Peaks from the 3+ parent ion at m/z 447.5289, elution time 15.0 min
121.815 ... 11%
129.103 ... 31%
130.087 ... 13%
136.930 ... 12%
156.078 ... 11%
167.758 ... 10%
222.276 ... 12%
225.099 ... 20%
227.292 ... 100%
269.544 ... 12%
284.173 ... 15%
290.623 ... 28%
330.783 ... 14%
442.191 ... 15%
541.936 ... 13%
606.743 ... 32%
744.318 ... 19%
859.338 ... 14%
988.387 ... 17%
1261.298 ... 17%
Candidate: KSHEDDDETHK, probability 99%
Mods: none
Theoretical neutral mass: 1339.5640 Da
Precursor mass error: +0.6 ppm
Intensity explained: 40%
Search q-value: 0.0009
Neutral mass: 1339.565 Da
Ions assigned:
129.103: y1-H2O
130.087: y1-NH3
284.173: y2
290.623: b5-NH3++
606.743: y10++
744.318: y6
859.338: y7
988.387: y8

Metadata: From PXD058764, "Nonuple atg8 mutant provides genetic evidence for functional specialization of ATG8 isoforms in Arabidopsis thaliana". The sample was taken from Arabidopsis thaliana. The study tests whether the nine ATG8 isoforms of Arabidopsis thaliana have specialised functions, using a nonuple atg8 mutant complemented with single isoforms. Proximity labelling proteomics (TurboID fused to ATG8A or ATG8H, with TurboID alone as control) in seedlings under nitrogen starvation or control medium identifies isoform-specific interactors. Sample details: strain: Col-0; material: seedlings, 7-day-old; extract: streptavidin pull-down of biotinylated proteins, on-bead trypsin digest. Protein cleavage by trypsin. The instrument was Orbitrap Exploris 480, and the fragmentation method was HCD.